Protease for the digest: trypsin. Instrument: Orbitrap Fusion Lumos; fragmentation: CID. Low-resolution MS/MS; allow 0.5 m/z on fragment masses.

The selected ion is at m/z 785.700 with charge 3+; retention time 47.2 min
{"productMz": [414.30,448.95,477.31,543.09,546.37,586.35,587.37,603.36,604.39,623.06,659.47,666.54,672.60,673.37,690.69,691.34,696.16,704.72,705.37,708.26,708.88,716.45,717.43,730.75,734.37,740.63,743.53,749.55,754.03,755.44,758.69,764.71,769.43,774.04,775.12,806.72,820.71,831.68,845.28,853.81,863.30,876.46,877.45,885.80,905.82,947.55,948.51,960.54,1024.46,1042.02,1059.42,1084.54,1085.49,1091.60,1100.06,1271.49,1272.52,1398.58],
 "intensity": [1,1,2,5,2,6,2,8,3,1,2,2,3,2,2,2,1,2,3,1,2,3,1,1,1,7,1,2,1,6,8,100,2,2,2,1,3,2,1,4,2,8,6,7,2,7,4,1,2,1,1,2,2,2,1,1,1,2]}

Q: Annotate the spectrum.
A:
543.09: y10^2
603.36: y6
604.39: y6+i
666.54: y12^2
716.45: y7
717.43: y7+i
740.63: b12^2
749.55: b5
876.46: y8
947.55: y9
948.51: y9+i
1084.54: y10

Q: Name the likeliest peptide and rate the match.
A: {"(tmt)-ALGDYM(ox)GASC(cam)HAC(cam)IGGTNVR": "near certain"}

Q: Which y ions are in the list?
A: y6, y7, y8, y9, y10 and y12.

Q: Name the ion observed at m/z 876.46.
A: The ion observed at m/z 876.46 is y8. It represents the last 8 residues (CIGGTNVR), charge 1+.